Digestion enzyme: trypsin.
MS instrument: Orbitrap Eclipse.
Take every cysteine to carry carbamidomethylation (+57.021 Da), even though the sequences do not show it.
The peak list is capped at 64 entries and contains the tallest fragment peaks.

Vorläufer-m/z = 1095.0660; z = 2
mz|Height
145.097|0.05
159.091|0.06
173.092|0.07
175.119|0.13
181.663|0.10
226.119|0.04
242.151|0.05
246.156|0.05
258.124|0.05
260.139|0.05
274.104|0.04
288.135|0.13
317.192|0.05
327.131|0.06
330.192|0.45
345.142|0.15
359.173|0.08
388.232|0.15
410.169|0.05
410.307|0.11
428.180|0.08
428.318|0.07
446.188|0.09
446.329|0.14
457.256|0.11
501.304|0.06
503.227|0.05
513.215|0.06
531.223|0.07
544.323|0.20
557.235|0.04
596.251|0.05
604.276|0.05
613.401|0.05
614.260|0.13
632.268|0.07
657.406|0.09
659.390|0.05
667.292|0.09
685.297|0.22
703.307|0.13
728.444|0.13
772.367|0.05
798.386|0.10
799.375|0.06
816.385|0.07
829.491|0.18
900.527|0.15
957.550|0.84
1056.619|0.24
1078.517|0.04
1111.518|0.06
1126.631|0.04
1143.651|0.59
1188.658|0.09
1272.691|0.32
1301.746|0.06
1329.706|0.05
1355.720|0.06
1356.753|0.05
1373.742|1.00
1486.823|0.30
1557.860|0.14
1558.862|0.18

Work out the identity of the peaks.
175.119 [y1], 246.156 [y2], 317.192 [y3], 388.232 [y4], 544.323 [y6], 657.406 [y7], 728.444 [y8], 829.491 [y9], 900.527 [y10], 957.550 [y11], 1056.619 [y12], 1143.651 [y13], 1272.691 [y14], 1373.742 [y15], 1486.823 [y16], 1557.860 [y17], 173.092 [b2], 345.142 [b4], 446.188 [b5], 632.268 [b6], 703.307 [b7], 816.385 [b8], 1126.631 [y13-NH3], 1355.720 [y15-H2O], 327.131 [b4-H2O], 428.180 [b5-H2O], 614.260 [b6-H2O], 685.297 [b7-H2O], 798.386 [b8-H2O], 145.097 [a2], 604.276 [a6], 242.151 [internal ALG], 258.124 [internal WA], 260.139 [internal TW-CO], 274.104 [internal GDT], 288.135 [internal TW], 359.173 [internal TWA], 159.091 [immonium W], 1558.862 [y17 iso1]

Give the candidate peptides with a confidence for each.
TAGDTWAITESVGATALGVAAAR [99%]

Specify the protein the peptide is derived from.
Putative S-adenosyl-L-methionine-dependent methyltransferase Rv0145 (Rv0145, P9WFJ1), residues 10 to 32.

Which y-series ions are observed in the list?
y1, y2, y3, y4, y6, y7, y8, y9, y10, y11, y12, y13, y14, y15, y16 and y17.

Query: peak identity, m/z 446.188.
m/z 446.188 = b5; the first 5 residues (TAGDT), charge 1+.